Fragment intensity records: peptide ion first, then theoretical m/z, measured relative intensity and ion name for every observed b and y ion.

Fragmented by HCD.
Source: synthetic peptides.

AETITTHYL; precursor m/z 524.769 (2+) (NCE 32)
132.102	40	y1
201.087	999	b2
295.165	170	y2
302.135	390	b3
374.205	20	y6(2+)
415.219	10	b4
432.224	619	y3
459.222	20	b8(2+)
516.266	40	b5
533.272	270	y4
617.314	50	b6
634.320	929	y5
747.404	250	y6
848.451	470	y7
977.494	20	y8

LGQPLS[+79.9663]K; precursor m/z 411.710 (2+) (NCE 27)
147.113	320	y1
171.113	839	b2
299.171	849	b3
314.111	160	y2
396.224	40	b4
524.248	999	y4
709.328	609	y6

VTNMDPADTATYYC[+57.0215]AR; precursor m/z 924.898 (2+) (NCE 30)
175.119	40	y1
201.123	40	b2
246.156	20	y2
315.166	160	b3
406.187	60	y3
446.207	30	b4
561.234	90	b5
569.250	90	y4
644.785	80	y11(2+)
702.298	20	y12(2+)
732.313	70	y5
833.361	130	y6
904.398	110	y7
1005.446	240	y8
1120.473	150	y9
1191.510	80	y10
1288.563	999	y11
1403.590	180	y12
1534.630	40	y13

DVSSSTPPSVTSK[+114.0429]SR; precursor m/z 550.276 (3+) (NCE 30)
215.103	140	b2
262.151	20	y2
302.135	20	b3
346.688	20	y5(2+)
488.265	70	y8(2+)
504.289	20	y3
536.791	999	y9(2+)
587.315	50	y10(2+)
591.321	70	y4
692.369	140	y5
717.863	40	y13(2+)
791.437	30	y6
878.469	40	y7
975.522	140	y8
1072.575	180	y9

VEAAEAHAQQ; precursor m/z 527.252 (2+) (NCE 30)
147.076	310	y1
229.118	979	b2
275.135	30	y2
300.155	200	b3
346.172	30	y3
483.231	120	y4
554.268	150	y5
683.311	170	y6
754.348	270	y7
779.368	30	b8
825.385	999	y8
907.427	100	b9
954.428	190	y9

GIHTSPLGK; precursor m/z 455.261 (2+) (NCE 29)
147.113	130	y1
171.113	30	b2
204.134	340	y2
297.156	50	b6(2+)
308.172	200	b3
317.218	30	y3
370.208	999	y7(2+)
409.219	80	b4
414.271	210	y4
426.751	30	y8(2+)
496.251	100	b5
501.303	170	y5
593.304	70	b6
602.351	400	y6
706.388	40	b7
739.410	190	y7
763.410	30	b8

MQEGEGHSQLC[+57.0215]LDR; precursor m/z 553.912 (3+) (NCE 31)
175.119	240	y1
260.106	390	b2
290.146	60	y2
389.149	60	b3
403.230	100	y3
514.751	180	y8(2+)
543.261	260	y9(2+)
563.261	270	y4
607.783	80	y10(2+)
636.294	579	y11(2+)
676.345	250	y5
700.815	999	y12(2+)
764.844	140	y13(2+)
804.403	170	y6
891.435	490	y7
1028.494	50	y8
1085.516	60	y9
1271.580	10	y11

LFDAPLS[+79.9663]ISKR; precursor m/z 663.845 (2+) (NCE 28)
175.119	260	y1
261.160	460	b2
376.187	999	b3
390.246	140	y3
440.736	460	y7(2+)
447.224	290	b4
476.255	509	y8(2+)
503.330	80	y4
533.768	290	y9(2+)
607.302	290	y10(2+)
657.361	70	b6
670.328	100	y5
880.465	629	y7
951.502	180	y8
1066.529	420	y9